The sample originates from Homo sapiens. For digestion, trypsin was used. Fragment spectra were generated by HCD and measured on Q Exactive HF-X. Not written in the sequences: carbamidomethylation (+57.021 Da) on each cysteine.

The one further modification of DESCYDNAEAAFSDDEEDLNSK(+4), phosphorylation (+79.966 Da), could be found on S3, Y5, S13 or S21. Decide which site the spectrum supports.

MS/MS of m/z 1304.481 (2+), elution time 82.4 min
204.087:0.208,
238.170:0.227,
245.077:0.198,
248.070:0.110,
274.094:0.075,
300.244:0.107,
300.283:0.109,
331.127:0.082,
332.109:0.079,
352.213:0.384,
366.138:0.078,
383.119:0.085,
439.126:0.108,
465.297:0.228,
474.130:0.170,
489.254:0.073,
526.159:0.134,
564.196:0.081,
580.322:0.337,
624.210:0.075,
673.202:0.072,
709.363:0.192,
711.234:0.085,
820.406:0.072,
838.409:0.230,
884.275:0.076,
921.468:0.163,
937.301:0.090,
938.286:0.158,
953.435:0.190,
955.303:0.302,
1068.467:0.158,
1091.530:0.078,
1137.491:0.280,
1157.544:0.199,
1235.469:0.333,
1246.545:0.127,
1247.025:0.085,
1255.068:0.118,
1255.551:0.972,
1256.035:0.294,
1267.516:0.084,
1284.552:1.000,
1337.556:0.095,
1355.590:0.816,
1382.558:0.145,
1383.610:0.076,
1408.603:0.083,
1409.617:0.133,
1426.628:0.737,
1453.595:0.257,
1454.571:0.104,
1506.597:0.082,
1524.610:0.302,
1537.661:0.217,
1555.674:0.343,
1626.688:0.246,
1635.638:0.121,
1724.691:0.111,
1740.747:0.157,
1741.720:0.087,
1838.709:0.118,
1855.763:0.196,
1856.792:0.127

Placement on S13 fits b8 at 955.303, y10 at 1235.469 and y13 at 1524.610; placement on Y5 does not. A fit to y3 at 352.213, y5 at 580.322 and y7 at 838.409 is obtained with S13 and not with S21. Evidence: b8 at 955.303, y10 at 1235.469 and y13 at 1524.610. Fits S13. Does not fit S3. The modification is on S13: DESCYDNAEAAFS(ph)DDEEDLNSK(+4).

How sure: 0.99
Ions assigned:
238.170  y2 +SK(+4)
352.213  y3 +N
465.297  y4 +L
580.322  y5 +D
709.363  y6 +E
838.409  y7 +E
953.435  y8 +D
1068.467  y9 +D
1235.469  y10 +S(ph)
1453.595  y12 +AF
1524.610  y13 +A
1724.691  y15 +AE
1838.709  y16 +N
245.077  b2 +DE
332.109  b3 +S
884.275  b7
955.303  b8 +A
820.406  y7-H2O
1137.491  y10-H3PO4
1284.552  y11-H3PO4
1355.590  y12-H3PO4
1426.628  y13-H3PO4
1506.597  y13-H2O
1555.674  y14-H3PO4
1635.638  y14-H2O
1626.688  y15-H3PO4
1740.747  y16-H3PO4
1855.763  y17-H3PO4
474.130  b4-H2O
937.301  b8-H2O
938.286  b8-NH3
248.070  internal-SC
439.126  internal-CYD
526.159  internal-SCYD